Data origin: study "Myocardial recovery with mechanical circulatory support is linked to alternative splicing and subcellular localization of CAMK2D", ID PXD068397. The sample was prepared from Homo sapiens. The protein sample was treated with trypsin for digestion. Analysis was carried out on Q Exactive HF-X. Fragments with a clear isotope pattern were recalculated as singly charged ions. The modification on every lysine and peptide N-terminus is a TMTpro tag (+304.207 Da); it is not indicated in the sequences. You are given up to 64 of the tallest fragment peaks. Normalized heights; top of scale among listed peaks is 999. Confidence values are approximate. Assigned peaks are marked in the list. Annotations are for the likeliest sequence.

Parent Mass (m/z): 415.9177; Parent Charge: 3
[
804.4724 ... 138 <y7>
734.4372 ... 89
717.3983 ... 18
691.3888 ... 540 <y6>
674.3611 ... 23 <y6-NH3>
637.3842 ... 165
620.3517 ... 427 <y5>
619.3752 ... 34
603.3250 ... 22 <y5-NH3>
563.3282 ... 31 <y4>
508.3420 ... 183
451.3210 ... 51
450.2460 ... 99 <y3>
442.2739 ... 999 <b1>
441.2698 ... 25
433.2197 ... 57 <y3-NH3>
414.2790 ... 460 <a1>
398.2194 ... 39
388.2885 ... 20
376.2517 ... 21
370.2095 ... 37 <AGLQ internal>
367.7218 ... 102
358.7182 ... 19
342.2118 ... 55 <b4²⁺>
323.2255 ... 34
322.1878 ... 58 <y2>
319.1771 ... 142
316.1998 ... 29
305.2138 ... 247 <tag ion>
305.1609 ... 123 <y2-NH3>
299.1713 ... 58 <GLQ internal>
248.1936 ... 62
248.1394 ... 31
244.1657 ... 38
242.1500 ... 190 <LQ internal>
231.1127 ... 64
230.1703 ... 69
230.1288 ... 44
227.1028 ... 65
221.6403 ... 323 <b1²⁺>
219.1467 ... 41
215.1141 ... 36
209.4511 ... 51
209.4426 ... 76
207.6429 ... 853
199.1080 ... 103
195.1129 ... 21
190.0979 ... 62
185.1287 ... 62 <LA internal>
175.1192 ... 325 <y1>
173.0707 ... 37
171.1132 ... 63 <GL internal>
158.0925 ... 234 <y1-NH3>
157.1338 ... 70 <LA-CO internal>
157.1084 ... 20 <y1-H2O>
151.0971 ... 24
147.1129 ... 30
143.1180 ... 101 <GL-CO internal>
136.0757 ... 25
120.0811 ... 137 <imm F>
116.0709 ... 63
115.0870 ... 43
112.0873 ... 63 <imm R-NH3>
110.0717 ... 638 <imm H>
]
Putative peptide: HLAGLQFR [0.99]
Modified residues: only the fixed ones | Elemental formula: C51[13C]7H93N15[15N]2O13 | Precursor mass error: -0.1 ppm | Cleavages seen: 7 of 7 | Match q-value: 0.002 | Measured neutral mass: 1244.731 Da | Residues whose order the peaks leave open: none